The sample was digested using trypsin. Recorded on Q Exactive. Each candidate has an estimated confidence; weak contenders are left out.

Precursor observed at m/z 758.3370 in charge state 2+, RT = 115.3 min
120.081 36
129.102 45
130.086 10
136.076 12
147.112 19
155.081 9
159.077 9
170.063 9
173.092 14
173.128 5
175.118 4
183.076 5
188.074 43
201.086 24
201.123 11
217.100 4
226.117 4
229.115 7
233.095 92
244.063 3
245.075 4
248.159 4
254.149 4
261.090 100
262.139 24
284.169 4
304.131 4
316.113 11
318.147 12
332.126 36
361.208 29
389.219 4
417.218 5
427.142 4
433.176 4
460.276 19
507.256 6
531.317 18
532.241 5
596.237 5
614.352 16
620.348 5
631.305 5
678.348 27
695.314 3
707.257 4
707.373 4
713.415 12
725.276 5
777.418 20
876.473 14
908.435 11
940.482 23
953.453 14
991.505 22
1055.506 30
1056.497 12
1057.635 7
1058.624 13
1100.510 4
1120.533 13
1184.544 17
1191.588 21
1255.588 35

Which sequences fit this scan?
MEAEDYVM[+15.9949]AVVDK
Confidence in the match: 99%

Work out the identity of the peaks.
b2 (261.090), a2 (233.095), y1-H2O (129.102), b3 (332.126), y11 (1255.588), y9 (1055.506), y3 (361.208), y6 (678.348), y2 (262.139), int EA (201.086), y8 (940.482), y9-CH4SO (991.505), y11-CH4SO (1191.588), y7 (777.418), y4 (460.276), y1 (147.112), y5 (531.317), y10 (1184.544), y6-CH4SO (614.352), int EA-CO (173.092), int VM[+15.9949]A (318.147), y7-CH4SO (713.415), imm Y (136.076), int AED (316.113), y1-NH3 (130.086), int VM[+15.9949]AV (417.218), int EA-H2O (183.076), a3 (304.131), int ED (245.075)

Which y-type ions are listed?
y1, y2, y3, y4, y5, y6, y7, y8, y9, y10 and y11.

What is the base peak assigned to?
The peak at m/z 261.090 is assigned to b2, which represents the first 2 residues (ME), charge 1+.